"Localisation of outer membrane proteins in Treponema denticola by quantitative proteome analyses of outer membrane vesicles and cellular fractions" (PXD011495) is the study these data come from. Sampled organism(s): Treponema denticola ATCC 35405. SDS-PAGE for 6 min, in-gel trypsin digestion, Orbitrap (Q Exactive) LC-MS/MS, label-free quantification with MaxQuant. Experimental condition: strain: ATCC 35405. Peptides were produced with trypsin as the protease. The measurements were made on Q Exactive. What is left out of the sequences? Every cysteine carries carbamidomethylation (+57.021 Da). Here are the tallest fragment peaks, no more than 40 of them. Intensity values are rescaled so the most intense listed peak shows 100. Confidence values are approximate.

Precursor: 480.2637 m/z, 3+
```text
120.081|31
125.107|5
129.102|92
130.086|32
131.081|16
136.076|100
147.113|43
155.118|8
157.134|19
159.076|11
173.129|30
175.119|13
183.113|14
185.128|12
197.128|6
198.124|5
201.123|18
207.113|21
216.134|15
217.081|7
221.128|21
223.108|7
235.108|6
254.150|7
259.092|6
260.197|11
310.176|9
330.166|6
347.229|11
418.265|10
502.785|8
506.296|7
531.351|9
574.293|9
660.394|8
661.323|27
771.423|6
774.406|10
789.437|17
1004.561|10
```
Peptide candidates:
1) LSAYSKEEIASLK 99%
PTMs: none | Monoisotopic mass: 1437.7715 Da | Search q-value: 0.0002 | Measured neutral mass: 1437.769 Da | Stretches of unproven order: L1-S2, A3-Y4, S5-K6
Peaks accounted for: {"136.076": "immonium Y", "129.102": "y1-H2O", "147.113": "y1", "130.086": "y1-NH3", "173.129": "a2", "207.113": "int(AY-CO)", "157.134": "int(IA-CO)", "201.123": "b2", "789.437": "y7", "131.081": "int(SA-CO)", "216.134": "int(SK)", "183.113": "b2-H2O", "185.128": "int(IA)", "347.229": "y3", "260.197": "y2", "159.076": "int(SA)", "418.265": "y4", "1004.561": "y9", "531.351": "y5", "660.394": "y6", "502.785": "y9^2+", "254.150": "b3-H2O", "259.092": "int(EE)", "771.423": "y7-H2O", "235.108": "int(AY)", "198.124": "int(SK-H2O)"}